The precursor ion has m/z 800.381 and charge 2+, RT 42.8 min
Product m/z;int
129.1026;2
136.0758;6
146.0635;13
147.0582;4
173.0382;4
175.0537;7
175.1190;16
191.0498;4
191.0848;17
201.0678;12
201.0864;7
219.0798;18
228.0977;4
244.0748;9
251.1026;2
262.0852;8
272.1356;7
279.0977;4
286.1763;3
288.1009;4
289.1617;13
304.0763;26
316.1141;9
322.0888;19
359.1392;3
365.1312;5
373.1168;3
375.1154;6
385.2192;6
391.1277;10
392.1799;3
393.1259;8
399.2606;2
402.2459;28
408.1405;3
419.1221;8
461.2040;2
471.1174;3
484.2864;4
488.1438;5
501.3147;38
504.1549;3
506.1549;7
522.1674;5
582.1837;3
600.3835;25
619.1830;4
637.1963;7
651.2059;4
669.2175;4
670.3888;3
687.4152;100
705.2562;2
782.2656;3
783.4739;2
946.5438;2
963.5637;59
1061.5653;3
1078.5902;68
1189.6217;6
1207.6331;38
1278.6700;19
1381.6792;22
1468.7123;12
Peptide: MSCAEDYLSVVLNR
P(correct): 0.99
Lower-ranked matches: none
Modifications: none
Measured neutral mass: 1598.747 Da
Residues whose order the peaks leave open: Y7-L8
Fragment assignments: immonium Y 136.0758; int CA-CO 147.0582; int SC-H2O 173.0382; int CA 175.0537; y1 175.1190; int SC 191.0498; a2 191.0848; b2-H2O 201.0678; int AE 201.0864; b2 219.0798; int SCA-H2O 244.0748; int DY-CO 251.1026; int SCA 262.0852; y2-NH3 272.1356; int DY 279.0977; int SVV 286.1763; y2 289.1617; b3-H2O 304.0763; int AED 316.1141; b3 322.0888; a4 365.1312; b4-H2O 375.1154; y3-NH3 385.2192; int SCAE 391.1277; int DYL 392.1799; b4 393.1259; int LSVV 399.2606; y3 402.2459; int EDY 408.1405; int CAED 419.1221; y4-NH3 484.2864; y4 501.3147; b5-H2O 504.1549; b5 522.1674; y5 600.3835; b6-H2O 619.1830; b6 637.1963; y6-NH3 670.3888; y6 687.4152; y7-NH3 783.4739; y8-NH3 946.5438; y8 963.5637; y9-NH3 1061.5653; y9 1078.5902; y10-H2O 1189.6217; y10 1207.6331; y11 1278.6700; y12 1381.6792; y13 1468.7123

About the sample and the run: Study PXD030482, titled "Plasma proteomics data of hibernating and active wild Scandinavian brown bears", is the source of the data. Sampled organism(s): Ursus arctos arctos. Experimental condition: material: blood plasma (EDTA); extract: 50K MWCO filter permeate. Protease used: trypsin. Data were collected with HCD fragmentation on Q Exactive HF.